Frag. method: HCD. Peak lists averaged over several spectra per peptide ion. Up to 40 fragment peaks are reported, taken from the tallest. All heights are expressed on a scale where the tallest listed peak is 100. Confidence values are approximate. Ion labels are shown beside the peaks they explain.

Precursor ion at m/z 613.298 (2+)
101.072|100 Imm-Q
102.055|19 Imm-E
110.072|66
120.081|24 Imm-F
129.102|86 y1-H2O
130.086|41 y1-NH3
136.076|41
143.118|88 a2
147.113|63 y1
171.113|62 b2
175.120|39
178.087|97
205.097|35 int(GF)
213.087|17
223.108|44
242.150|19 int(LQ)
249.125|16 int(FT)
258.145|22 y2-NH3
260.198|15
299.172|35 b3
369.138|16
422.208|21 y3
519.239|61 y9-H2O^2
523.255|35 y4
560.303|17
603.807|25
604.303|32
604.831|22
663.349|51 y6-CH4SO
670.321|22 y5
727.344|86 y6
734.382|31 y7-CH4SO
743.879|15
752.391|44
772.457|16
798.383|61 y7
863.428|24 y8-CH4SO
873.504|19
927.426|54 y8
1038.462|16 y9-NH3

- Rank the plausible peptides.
  GLQEAGFTM(+15.99)QK - 99%

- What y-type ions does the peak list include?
  y1, y3, y4, y5, y6, y7 and y8.

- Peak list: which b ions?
  b2 and b3.

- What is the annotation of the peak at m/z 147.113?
  It is y1 at m/z 147.113: the last residue (K), charge 1+.